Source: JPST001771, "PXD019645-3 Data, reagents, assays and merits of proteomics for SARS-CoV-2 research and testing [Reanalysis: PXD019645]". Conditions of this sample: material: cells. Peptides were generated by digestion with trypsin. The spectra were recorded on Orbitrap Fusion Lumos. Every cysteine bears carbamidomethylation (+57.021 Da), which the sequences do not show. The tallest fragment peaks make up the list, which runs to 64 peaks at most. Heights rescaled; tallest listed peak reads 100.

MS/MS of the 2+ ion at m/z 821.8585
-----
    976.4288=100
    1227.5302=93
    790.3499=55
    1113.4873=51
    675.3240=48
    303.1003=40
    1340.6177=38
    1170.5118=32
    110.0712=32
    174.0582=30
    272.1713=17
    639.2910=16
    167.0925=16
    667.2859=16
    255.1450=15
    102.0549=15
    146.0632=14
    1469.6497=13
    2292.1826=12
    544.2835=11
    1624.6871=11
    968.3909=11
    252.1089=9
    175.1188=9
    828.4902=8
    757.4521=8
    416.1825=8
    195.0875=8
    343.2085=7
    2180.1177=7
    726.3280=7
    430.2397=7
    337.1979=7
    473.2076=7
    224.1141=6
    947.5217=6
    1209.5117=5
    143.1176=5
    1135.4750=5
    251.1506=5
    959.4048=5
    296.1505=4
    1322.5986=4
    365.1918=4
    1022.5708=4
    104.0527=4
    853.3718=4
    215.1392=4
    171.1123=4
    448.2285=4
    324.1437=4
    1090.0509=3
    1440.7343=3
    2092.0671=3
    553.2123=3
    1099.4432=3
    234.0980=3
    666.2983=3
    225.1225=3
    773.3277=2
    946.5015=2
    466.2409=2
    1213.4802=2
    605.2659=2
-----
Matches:
1) [+42.0106]-MELGGHWDMNSAPR - almost certain, 99%
Chemical formula: C69H103N21O22S2 | Calculated monoisotopic mass: 1641.7028 Da | Precursor error: -0.2 ppm | Explained intensity: 87% | Bonds covered: 13 of 13 | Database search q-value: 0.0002 | Residues whose order the peaks leave open: none
Fragment ions:
ion	m/z
imm E	102.0549
imm M	104.0527
imm H	110.0712
LG-CO internal	143.1176
a1	146.0632
GH-CO internal	167.0925
LG internal	171.1123
b1	174.0582
y1	175.1188
GH internal	195.0875
GGH internal	252.1089
y2-NH3	255.1450
y2	272.1713
HW-CO internal	296.1505
b2	303.1003
HW internal	324.1437
y3	343.2085
LGGH internal	365.1918
b3	416.1825
y4	430.2397
b4	473.2076
y5	544.2835
y11-H2O^2+	605.2659
a6	639.2910
b6	667.2859
y6	675.3240
y13-H2O^2+	726.3280
y7-NH3	773.3277
y7	790.3499
b7	853.3718
y8-NH3	959.4048
b8	968.3909
y8	976.4288
y9	1113.4873
y10	1170.5118
y11-H2O	1209.5117
b10	1213.4802
y11	1227.5302
y12-H2O	1322.5986
y12	1340.6177
y13	1469.6497